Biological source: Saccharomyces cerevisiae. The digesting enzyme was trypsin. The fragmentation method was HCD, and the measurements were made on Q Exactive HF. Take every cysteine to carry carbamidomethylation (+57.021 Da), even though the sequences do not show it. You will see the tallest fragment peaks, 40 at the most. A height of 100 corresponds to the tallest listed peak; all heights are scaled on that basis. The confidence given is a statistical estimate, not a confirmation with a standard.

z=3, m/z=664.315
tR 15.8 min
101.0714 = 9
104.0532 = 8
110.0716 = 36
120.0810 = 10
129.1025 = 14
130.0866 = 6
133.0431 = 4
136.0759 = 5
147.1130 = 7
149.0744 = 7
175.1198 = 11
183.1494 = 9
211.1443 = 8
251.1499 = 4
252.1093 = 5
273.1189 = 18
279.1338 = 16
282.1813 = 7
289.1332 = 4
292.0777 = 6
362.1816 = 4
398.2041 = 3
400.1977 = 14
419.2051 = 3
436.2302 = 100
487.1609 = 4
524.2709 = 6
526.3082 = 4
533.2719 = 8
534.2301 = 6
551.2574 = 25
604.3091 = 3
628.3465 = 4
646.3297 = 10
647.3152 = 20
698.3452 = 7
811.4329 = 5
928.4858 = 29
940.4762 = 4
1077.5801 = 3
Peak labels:
mz,ion
147.1130,y1
526.3082,y4
698.3452,y6
811.4329,y7
940.4762,y8
292.0777,b2
129.1025,y1-H2O
130.0866,y1-NH3
101.0714,Q immonium
104.0532,M immonium
110.0716,H immonium
120.0810,F immonium
133.0431,C(cam) immonium
Peptide candidates:
  MCKPGTTFQELGDHIEK (90%)
Modified residues: only the fixed ones
Calculated monoisotopic mass: 1989.9288 Da
Intensity explained: 26%
Cleavages seen: 6 of 16
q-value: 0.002
Protein match: Methionine aminopeptidase 1 (MAP1, Q01662)
Taxon: Saccharomyces cerevisiae
Precursor neutral mass: 1989.923 Da
Stretches of unproven order: M1-C2, K3-Q9, G12-D13, H14-E16